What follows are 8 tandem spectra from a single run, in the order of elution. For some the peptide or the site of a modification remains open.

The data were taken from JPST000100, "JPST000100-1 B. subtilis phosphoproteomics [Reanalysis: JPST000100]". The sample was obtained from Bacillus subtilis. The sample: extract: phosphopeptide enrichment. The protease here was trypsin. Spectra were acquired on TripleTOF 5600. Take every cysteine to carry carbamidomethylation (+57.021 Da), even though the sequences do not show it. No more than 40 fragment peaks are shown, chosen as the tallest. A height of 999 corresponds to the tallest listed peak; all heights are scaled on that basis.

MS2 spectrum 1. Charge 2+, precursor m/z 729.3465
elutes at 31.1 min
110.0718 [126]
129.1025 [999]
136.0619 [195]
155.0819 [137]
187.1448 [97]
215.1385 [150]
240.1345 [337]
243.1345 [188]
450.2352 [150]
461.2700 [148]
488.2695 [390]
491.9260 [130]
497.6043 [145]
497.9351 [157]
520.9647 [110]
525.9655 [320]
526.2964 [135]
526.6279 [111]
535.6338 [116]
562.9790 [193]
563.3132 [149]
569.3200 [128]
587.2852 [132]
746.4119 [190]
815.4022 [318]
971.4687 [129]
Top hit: LEEDGVEVHTSSR 0.90
Modifications: none; Formula: C59H96N18O25; Matched intensity: 20%; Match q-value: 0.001
Explained peaks:
- 110.0718: immonium H
- 215.1385: a2
- 243.1345: b2
- 450.2352: y4
- 587.2852: y5
- 815.4022: y7

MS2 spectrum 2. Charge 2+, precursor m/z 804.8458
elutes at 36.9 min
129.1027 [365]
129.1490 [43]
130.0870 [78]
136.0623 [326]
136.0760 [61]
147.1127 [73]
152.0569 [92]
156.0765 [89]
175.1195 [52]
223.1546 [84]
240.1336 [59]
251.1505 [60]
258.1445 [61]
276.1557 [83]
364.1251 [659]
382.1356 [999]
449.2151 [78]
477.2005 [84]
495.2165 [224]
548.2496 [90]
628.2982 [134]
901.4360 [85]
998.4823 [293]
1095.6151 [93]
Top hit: EDHIAGEITS[Phospho]AEEK 0.55; else EDHIAGEIT[Phospho]SAEEK 0.35
Explained peaks under the best match:
- 129.1027: y1-H2O
- 130.0870: y1-NH3
- 147.1127: y1
- 223.1546: HI-CO internal
- 251.1505: HI internal
- 258.1445: y2-H2O
- 276.1557: y2
- 364.1251: b3-H2O
- 382.1356: b3
- 477.2005: b4-H2O
- 495.2165: b4
- 548.2496: b5-H2O

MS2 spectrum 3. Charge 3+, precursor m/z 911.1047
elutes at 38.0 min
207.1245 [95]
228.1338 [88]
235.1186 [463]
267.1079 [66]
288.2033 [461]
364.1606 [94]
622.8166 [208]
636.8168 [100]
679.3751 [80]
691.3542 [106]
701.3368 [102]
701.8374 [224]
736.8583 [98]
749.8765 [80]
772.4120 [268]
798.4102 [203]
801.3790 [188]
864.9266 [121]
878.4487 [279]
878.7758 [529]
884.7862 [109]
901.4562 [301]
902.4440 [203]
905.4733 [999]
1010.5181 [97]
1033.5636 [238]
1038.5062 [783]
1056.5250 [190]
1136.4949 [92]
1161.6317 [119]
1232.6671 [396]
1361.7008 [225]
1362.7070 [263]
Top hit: LNVYRGS[Phospho]EHPHEAQKPEVYELR 0.99
Modifications: phosphorylation on S7; Formula: C117H180N35O39P; Matched intensity: 85%
Explained peaks:
- 207.1245: HP-CO internal
- 228.1338: b2
- 235.1186: HP internal
- 267.1079: EH internal
- 288.2033: y2
- 364.1606: EHP internal
- 636.8168: b11-H3PO4 2+
- 679.3751: y5
- 691.3542: PHEAQK internal
- 701.3368: b12-H3PO4 2+
- 736.8583: b13-H3PO4 2+
- 749.8765: y12 2+
- 772.4120: b7-H3PO4
- 798.4102: y13 2+
- 864.9266: b15-H3PO4 2+
- 878.4487: p-H3PO4 3+
- 878.7758: p-H3PO4 3+ iso1
- 901.4562: b8-H3PO4
- 905.4733: y7
- 1033.5636: y8
- 1038.5062: b9-H3PO4
- 1136.4949: b9
- 1161.6317: y9
- 1232.6671: y10
- 1361.7008: y11
- 1362.7070: y11 iso1

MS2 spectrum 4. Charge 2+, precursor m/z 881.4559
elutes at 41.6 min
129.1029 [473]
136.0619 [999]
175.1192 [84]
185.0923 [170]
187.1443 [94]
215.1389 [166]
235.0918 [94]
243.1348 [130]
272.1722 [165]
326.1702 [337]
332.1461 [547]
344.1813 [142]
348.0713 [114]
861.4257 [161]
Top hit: IETLIHELHSEKPSE 0.90
Modifications: none; Formula: C77H124N20O27; Matched intensity: 39%; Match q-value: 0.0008
Explained peaks:
- 215.1389: a2
- 235.0918: y2
- 243.1348: b2
- 326.1702: b3-H2O
- 332.1461: y3
- 344.1813: b3

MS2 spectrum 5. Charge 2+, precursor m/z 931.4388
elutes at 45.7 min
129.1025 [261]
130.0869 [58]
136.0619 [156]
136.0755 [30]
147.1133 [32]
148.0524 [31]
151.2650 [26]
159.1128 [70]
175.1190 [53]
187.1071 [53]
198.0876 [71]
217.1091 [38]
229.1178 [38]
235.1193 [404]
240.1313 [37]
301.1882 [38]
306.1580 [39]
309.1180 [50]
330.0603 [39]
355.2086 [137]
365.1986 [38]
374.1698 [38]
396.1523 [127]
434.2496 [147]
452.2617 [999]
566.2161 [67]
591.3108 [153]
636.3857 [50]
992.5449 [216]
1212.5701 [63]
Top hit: ES[Phospho]QSSTGIGEGIAIPHAK 0.25; else ESQS[Phospho]STGIGEGIAIPHAK 0.25; else ESQSS[Phospho]TGIGEGIAIPHAK 0.25; else ESQSST[Phospho]GIGEGIAIPHAK 0.20
Explained peaks under the best match:
- 129.1025: y1-H2O
- 130.0869: y1-NH3
- 147.1133: y1
- 235.1193: PH internal
- 306.1580: PHA internal
- 355.2086: y3
- 434.2496: y4-H2O
- 452.2617: y4
- 636.3857: y6
- 992.5449: y10

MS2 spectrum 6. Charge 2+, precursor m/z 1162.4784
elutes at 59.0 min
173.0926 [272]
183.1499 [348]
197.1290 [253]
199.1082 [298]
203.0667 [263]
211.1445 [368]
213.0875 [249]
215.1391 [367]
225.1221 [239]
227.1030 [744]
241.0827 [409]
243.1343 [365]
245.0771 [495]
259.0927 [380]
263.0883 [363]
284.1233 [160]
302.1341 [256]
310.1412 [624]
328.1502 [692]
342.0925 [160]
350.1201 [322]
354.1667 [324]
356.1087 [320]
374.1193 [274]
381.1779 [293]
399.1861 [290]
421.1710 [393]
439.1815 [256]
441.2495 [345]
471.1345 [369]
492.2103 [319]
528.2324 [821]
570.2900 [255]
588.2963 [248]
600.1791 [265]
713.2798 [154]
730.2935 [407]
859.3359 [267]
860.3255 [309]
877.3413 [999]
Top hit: ELEEDDEPLFTEPETAESDE 0.90
Modifications: none; Formula: C97H142N20O46; Matched intensity: 52%; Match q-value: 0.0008
Explained peaks:
- 215.1391: a2
- 225.1221: b2-H2O
- 243.1343: b2
- 245.0771: y2-H2O
- 263.0883: y2
- 284.1233: ETA-H2O internal
- 302.1341: ETA internal
- 310.1412: TEP-H2O internal
- 328.1502: TEP internal
- 350.1201: y3
- 354.1667: b3-H2O
- 356.1087: EED-H2O internal
- 374.1193: EED internal
- 399.1861: PETA internal
- 528.2324: PETAE internal
- 859.3359: y8-H2O
- 860.3255: b7
- 877.3413: y8

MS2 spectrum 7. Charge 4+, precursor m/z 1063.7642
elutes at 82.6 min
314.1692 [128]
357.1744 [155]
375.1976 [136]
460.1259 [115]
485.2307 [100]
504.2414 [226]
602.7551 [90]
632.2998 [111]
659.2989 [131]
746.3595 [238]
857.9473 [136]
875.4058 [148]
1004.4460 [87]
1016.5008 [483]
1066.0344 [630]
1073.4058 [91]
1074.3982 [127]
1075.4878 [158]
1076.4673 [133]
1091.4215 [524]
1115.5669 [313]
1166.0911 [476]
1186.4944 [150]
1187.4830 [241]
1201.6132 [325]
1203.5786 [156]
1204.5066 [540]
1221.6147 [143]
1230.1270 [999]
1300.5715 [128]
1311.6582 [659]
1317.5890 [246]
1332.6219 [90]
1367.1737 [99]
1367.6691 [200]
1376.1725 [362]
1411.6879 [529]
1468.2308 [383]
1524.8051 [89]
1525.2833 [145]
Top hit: LQDQFNDDDLILAEYGATVVGMEILREKAEEIEEEAR 0.90
Modifications: none; Formula: C183H291N47O67S; Matched intensity: 92%; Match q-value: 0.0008
Explained peaks:
- 314.1692: LAE internal
- 357.1744: b3
- 375.1976: y3
- 460.1259: NDDD internal
- 485.2307: b4
- 504.2414: y4
- 632.2998: b5
- 857.9473: y14 2+
- 875.4058: y7
- 1004.4460: y8
- 1016.5008: y17 2+
- 1066.0344: y18 2+
- 1073.4058: b9-H2O
- 1074.3982: b9-NH3
- 1075.4878: y9
- 1091.4215: b9
- 1115.5669: y19 2+
- 1166.0911: y20 2+
- 1186.4944: b10-H2O
- 1187.4830: b10-NH3
- 1201.6132: y21 2+
- 1203.5786: y10
- 1204.5066: b10
- 1221.6147: y22-NH3 2+
- 1230.1270: y22 2+
- 1300.5715: b11-NH3
- 1311.6582: y23 2+
- 1317.5890: b11
- 1332.6219: y11
- 1367.1737: y24-H2O 2+
- 1367.6691: y24-NH3 2+
- 1376.1725: y24 2+
- 1411.6879: y25 2+
- 1468.2308: y26 2+

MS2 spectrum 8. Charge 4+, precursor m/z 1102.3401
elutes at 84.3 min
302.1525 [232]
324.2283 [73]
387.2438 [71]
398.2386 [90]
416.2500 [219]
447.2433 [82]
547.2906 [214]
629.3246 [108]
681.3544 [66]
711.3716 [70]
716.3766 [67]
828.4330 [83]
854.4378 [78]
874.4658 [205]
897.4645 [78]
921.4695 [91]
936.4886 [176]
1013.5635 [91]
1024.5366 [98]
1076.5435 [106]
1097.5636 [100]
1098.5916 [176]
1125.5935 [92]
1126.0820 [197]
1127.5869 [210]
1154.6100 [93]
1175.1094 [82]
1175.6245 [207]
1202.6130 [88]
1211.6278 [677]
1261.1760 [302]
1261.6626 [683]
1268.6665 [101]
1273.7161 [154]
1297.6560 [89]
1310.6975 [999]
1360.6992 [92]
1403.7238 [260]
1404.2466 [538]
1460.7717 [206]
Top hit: GLTPQTSSKIFISSLYWHFLDVVWIFIFTGVYLMGLGGL 0.60
Explained peaks:
- 302.1525: LMG internal
- 416.2500: y5
- 547.2906: y6
- 629.3246: PQTSSK internal
- 1013.5635: b10
- 1097.5636: b19 2+
- 1202.6130: b21-H2O 2+
- 1211.6278: b21 2+
- 1273.7161: b12
- 1310.6975: b23 2+
- 1403.7238: b24 2+